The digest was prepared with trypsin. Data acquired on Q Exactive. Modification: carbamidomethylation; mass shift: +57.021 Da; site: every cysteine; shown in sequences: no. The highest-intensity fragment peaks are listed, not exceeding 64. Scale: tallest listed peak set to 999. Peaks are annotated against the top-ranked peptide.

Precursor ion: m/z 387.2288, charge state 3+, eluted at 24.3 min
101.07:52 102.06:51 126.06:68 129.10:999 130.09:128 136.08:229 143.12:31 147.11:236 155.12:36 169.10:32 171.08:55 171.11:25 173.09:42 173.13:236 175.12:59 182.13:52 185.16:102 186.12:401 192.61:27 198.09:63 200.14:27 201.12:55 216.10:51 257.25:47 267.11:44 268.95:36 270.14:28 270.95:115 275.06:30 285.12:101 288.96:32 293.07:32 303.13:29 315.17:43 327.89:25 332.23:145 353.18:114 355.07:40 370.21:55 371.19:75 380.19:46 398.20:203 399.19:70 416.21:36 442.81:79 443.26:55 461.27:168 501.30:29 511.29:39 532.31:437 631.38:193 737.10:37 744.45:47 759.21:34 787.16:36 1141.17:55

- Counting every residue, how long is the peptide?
  The peptide has 11 residues.

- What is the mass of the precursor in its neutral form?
  (m/z − 1.00728) × 3 = 1158.665 Da.

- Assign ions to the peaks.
  a1 = 101.07 | immonium E = 102.06 | y1-H2O = 129.10 | y1-NH3 = 130.09 | y1 = 147.11 | b2-H2O = 198.09 | b2 = 216.10 | b3-H2O = 285.12 | b3 = 303.13 | internal EGK = 315.17 | y3 = 332.23 | b4-H2O = 398.20 | b4-NH3 = 399.19 | b4 = 416.21 | y4-H2O = 443.26 | y4 = 461.27 | b5-H2O = 511.29 | y5 = 532.31 | y6 = 631.38 | y7 = 744.45

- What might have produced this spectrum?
  QSSILVAEGKK
Match confidence: secure, 99%
Alternative assignments: -

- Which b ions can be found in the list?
  b2, b3 and b4.

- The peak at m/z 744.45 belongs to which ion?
  The peak at m/z 744.45 is assigned to y7, which represents the last 7 residues (LVAEGKK), charge 1+.